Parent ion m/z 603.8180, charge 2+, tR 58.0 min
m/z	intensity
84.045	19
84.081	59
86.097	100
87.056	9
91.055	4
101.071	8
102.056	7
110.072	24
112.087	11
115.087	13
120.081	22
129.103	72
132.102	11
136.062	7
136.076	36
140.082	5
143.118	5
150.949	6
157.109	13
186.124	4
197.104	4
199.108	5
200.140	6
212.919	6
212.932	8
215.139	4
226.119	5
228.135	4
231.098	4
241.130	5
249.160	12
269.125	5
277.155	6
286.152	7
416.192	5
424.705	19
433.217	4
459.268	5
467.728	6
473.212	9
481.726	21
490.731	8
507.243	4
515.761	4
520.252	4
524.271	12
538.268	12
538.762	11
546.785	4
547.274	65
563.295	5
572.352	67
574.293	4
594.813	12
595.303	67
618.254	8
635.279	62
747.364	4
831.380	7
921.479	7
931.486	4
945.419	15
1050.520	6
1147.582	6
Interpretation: RESFDGRNIL
How sure: secure, 99%
Runners-up: none
Chemical formula: C51H83N17O17; Theoretical neutral mass: 1205.6153 Da; Protein: Activating signal cointegrator 1 complex subunit 1 (ASCC1, Q8N9N2); Protein's organism: Homo sapiens
Explained peaks:
84.045,imm E-H2O
86.097,imm L/I
87.056,imm N
102.056,imm E
112.087,imm R-NH3
120.081,imm F
132.102,y(1)
200.140,NI-CO internal
228.135,NI internal
269.125,b(2)-NH3
286.152,b(2)
416.192,b(7)-NH3++
424.705,b(7)++
473.212,b(8)-NH3++
481.726,b(8)++
520.252,b(4)
538.268,b(9)++
572.352,y(5)
594.813,parent-H2O++
595.303,parent-NH3++
618.254,b(5)-NH3
635.279,b(5)
831.380,b(7)-NH3
921.479,y(8)
945.419,b(8)-NH3
1050.520,y(9)

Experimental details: The sample material stems from Homo sapiens. The sample: strain: HAP1; material: cultured cells; extract: HLA class I immunopeptides (W6/32 immunoprecipitation). The peptides went into the measurement without being digested by a protease. The instrument was Q Exactive HF, and the fragmentation method was HCD.